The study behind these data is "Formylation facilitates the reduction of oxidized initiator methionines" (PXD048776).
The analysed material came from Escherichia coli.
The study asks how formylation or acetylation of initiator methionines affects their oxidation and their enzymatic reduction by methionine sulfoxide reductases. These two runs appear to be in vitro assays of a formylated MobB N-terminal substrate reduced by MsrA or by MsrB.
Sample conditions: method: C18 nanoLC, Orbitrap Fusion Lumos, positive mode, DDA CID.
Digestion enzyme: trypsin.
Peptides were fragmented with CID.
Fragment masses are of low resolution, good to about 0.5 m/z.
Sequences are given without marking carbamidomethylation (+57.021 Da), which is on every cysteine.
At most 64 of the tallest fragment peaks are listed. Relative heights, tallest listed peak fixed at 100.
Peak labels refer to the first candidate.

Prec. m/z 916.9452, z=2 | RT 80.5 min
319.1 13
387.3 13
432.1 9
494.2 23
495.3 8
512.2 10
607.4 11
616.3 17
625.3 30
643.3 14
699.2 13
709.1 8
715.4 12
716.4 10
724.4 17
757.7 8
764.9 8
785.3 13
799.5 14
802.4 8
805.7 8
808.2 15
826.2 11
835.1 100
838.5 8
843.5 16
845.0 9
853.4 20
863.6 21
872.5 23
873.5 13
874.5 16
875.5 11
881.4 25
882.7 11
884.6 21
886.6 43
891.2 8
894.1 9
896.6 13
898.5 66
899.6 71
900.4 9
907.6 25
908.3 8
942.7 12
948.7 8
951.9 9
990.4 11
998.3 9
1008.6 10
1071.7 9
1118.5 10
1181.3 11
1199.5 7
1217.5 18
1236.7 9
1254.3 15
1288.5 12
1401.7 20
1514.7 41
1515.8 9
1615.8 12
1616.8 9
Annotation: 319.1 [y3+]; 432.1 [y4+]; 616.3 [y6+]; 715.4 [y7+]; 843.5 [y8+]; 891.2 [b9+]; 942.7 [y9+]; 990.4 [b10+]; 1071.7 [y10+]; 1118.5 [b11+]; 1199.5 [b12-H2O+]; 1217.5 [b12+]; 1288.5 [b13+]; 1401.7 [b14+]; 1514.7 [b15+]; 1615.8 [b16+]; 1616.8 [b16+ iso1]
Proposed peptides: {"DANDTGSTEVQVALLTAQ": 0.99}
Modified residues: none
Bonds covered: 9 of 17
From protein: Small ribosomal subunit protein uS15 (rpsO, Q8X9M2)
Taxon: Escherichia coli
Order not shown by the fragments: D1-T8, A17-Q18